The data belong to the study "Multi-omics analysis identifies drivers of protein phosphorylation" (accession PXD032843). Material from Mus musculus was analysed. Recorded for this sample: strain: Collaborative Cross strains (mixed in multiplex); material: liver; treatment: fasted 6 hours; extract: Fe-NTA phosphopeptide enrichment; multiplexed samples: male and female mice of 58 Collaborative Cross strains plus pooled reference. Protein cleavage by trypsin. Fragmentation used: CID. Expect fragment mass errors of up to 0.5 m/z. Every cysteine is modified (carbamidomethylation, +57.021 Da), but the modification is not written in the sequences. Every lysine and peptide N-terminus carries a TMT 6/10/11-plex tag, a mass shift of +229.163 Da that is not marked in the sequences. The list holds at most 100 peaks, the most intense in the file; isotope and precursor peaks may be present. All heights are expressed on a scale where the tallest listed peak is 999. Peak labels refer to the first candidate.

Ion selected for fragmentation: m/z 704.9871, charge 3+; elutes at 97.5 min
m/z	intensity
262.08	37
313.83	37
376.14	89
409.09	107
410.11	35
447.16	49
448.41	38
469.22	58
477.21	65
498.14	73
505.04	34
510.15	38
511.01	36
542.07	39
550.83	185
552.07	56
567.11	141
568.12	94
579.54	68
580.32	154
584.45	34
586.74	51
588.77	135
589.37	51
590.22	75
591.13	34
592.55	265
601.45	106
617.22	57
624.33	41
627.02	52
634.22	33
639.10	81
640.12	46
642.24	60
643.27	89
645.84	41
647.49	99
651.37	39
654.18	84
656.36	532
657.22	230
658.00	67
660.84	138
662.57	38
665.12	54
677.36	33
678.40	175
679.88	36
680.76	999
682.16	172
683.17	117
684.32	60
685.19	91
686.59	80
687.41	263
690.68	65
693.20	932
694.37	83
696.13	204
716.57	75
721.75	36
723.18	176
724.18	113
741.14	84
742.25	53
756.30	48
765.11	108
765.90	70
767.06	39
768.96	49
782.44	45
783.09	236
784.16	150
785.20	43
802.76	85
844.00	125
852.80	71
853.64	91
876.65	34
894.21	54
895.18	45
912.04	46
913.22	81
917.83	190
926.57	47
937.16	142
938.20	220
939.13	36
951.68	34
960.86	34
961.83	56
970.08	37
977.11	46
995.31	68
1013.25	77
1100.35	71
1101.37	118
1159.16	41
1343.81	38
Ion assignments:
262.08 → y2+ +SR
409.09 → y3+ +F
510.15 → y4+ +T
567.11 → y5+ +G
682.16 → y6+ +D
783.09 → y7+ +T
1013.25 → y9+ +TE
588.77 → y10++ +Y
686.59 → y12++ +PV
654.18 → b3+ +S(ph)WA
741.14 → b4+ +S
937.16 → b6+ +PV
1100.35 → b7+ +Y
601.45 → b8++ +T
802.76 → b12++
643.27 → b4-H3PO4+
723.18 → b4-H2O+
656.36 → b9-H2O++
410.11 → y3+ M+1
742.25 → b4+ M+1
784.16 → y7+ M+1
Peptide matches:
  S(ph)WASPVYTETDGTFSR, probability 50%
  SWAS(ph)PVYTETDGTFSR, probability 45%
Same sequence; the site is what is uncertain.
Species: Mus musculus